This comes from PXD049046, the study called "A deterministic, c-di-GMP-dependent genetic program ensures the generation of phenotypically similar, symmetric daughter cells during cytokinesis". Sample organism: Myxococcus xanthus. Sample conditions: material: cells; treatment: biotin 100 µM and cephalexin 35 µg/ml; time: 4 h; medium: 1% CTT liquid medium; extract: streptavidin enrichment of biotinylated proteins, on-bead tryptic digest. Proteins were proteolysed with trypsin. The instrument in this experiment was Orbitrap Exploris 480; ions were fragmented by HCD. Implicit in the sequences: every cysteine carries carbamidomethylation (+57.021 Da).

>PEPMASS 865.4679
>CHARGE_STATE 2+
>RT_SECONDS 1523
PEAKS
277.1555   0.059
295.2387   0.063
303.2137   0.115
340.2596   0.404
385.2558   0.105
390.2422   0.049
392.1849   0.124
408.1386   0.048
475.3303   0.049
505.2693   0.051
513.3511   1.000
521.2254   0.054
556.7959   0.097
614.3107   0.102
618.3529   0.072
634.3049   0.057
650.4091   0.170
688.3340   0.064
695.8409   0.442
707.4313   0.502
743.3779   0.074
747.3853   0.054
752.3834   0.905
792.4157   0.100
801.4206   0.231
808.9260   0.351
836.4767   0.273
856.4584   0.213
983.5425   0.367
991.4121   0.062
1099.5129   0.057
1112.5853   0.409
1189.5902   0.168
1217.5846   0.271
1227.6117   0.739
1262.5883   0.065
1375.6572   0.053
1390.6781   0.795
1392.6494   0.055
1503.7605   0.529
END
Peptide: ILLYDEFEGHPLRK
Confidence: 99%
Alternative assignments: n/a
Calculated monoisotopic mass: 1728.9199 Da | Error: +0.8 ppm | Matched intensity: 91% | Protein match: NADH-quinone oxidoreductase subunit C (nuoC, A0A4Y6CT84) | Observed mass: 1728.921 Da | Stretches of unproven order: P11-L12
Annotated peaks: y2 at 303.2137, y4 at 513.3511, y5 at 650.4091, y6 at 707.4313, y7 at 836.4767, y8 at 983.5425, y9 at 1112.5853, y9²⁺ at 556.7959, y10 at 1227.6117, y10²⁺ at 614.3107, y11 at 1390.6781, y11²⁺ at 695.8409, y12 at 1503.7605, y12²⁺ at 752.3834, y13²⁺ at 808.9260, b3 at 340.2596, b5 at 618.3529, b6 at 747.3853, b10 at 1217.5846, b13²⁺ at 792.4157, y12-H2O²⁺ at 743.3779, a10 at 1189.5902, parent-H2O²⁺ at 856.4584, int LY at 277.1555, int LLY at 390.2422, int LYD at 392.1849, int YDE at 408.1386, int LLYD at 505.2693, int LYDE at 521.2254